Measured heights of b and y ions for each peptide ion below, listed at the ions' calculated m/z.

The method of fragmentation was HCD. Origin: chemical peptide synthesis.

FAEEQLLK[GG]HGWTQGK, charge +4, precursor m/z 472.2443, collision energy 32
mz 147.1128; i 26; assignment y1
mz 204.1343; i 54; assignment y2
mz 219.1128; i 60; assignment b2
mz 332.1928; i 24; assignment y3
mz 348.1554; i 30; assignment b3
mz 407.2037; i 32; assignment y7^2
mz 433.2405; i 50; assignment y4
mz 477.1980; i 22; assignment b4
mz 528.2727; i 84; assignment y8^2
mz 584.8147; i 100; assignment y9^2
mz 605.2566; i 16; assignment b5
mz 619.3198; i 23; assignment y5
mz 641.3568; i 61; assignment y10^2
mz 676.3413; i 78; assignment y6
mz 705.3860; i 13; assignment y11^2
mz 718.3406; i 5; assignment b6
mz 769.9073; i 30; assignment y12^2
mz 813.4002; i 85; assignment y7
mz 834.4286; i 8; assignment y13^2
mz 1055.5381; i 14; assignment y8
mz 1168.6222; i 6; assignment y9

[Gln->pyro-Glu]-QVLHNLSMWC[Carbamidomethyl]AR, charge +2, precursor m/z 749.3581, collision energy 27
mz 175.1190; i 16; assignment y1
mz 246.1561; i 6; assignment y2
mz 406.1867; i 19; assignment y3
mz 461.2507; i 61; assignment b4
mz 575.2936; i 58; assignment b5
mz 587.7659; i 100; assignment y9^2
mz 592.2661; i 23; assignment y4
mz 626.7837; i 2; assignment b10^2
mz 644.3079; i 28; assignment y10^2
mz 688.3777; i 42; assignment b6
mz 723.3065; i 22; assignment y5
mz 775.4097; i 10; assignment b7
mz 810.3386; i 80; assignment y6
mz 906.4502; i 7; assignment b8
mz 923.4226; i 48; assignment y7
mz 1037.4656; i 82; assignment y8
mz 1092.5295; i 4; assignment b9
mz 1174.5244; i 8; assignment y9
mz 1252.5602; i 2; assignment b10
mz 1323.5973; i 2; assignment b11

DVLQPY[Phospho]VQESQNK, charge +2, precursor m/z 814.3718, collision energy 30
mz 147.1128; i 1; assignment y1
mz 215.1026; i 42; assignment b2
mz 261.1557; i 4; assignment y2
mz 328.1867; i 20; assignment b3
mz 389.2143; i 2; assignment y3
mz 456.2453; i 3; assignment b4
mz 476.2463; i 14; assignment y4
mz 586.7528; i 52; assignment y9^2
mz 605.2889; i 10; assignment y5
mz 650.7821; i 2; assignment y10^2
mz 733.3475; i 8; assignment y6
mz 832.4159; i 6; assignment y7
mz 1075.4456; i 4; assignment y8
mz 1172.4983; i 100; assignment y9

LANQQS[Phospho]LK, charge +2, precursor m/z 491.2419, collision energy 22
mz 147.1128; i 12; assignment y1
mz 185.1284; i 58; assignment b2
mz 260.1969; i 6; assignment y2
mz 299.1714; i 11; assignment b3
mz 399.1813; i 41; assignment y6^2
mz 427.1952; i 7; assignment y3
mz 434.6999; i 13; assignment y7^2
mz 555.2538; i 10; assignment y4
mz 683.3124; i 6; assignment y5
mz 797.3553; i 100; assignment y6
mz 835.3710; i 4; assignment b7
mz 868.3924; i 38; assignment y7

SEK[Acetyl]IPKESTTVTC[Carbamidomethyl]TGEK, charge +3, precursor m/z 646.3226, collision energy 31
mz 147.1128; i 7; assignment y1
mz 217.0819; i 22; assignment b2
mz 333.1768; i 9; assignment y3
mz 348.1551; i 4; assignment y6^2
mz 363.2133; i 1; assignment b6^2
mz 387.1874; i 93; assignment b3
mz 397.6893; i 2; assignment y7^2
mz 434.2245; i 13; assignment y4
mz 500.2715; i 22; assignment b4
mz 594.2552; i 21; assignment y5
mz 670.8218; i 15; assignment y12^2
mz 695.3029; i 93; assignment y6
mz 719.3481; i 100; assignment y13^2
mz 775.8901; i 28; assignment y14^2
mz 794.3713; i 39; assignment y7
mz 854.4618; i 6; assignment b7
mz 860.9429; i 26; assignment y15^2
mz 895.4189; i 32; assignment y8
mz 941.4938; i 2; assignment b8
mz 996.4666; i 10; assignment y9
mz 1042.5415; i 4; assignment b9
mz 1083.4987; i 15; assignment y10
mz 1143.5892; i 4; assignment b10
mz 1212.5413; i 20; assignment y11
mz 1340.6362; i 3; assignment y12
mz 1437.6890; i 10; assignment y13

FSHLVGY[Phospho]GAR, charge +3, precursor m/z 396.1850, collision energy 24
mz 175.1190; i 14; assignment y1
mz 235.1077; i 2; assignment b2
mz 246.1561; i 3; assignment y2
mz 273.6072; i 9; assignment y4^2
mz 292.6632; i 2; assignment b5^2
mz 302.1180; i 69; assignment y5^2
mz 303.1775; i 44; assignment y3
mz 351.6522; i 10; assignment y6^2
mz 372.1666; i 36; assignment b3
mz 476.7237; i 14; assignment y8^2
mz 485.2507; i 29; assignment b4
mz 520.2397; i 92; assignment y9^2
mz 546.2072; i 33; assignment y4
mz 584.3191; i 15; assignment b5
mz 603.2286; i 100; assignment y5
mz 641.3406; i 13; assignment b6
mz 702.2971; i 27; assignment y6
mz 815.3811; i 24; assignment y7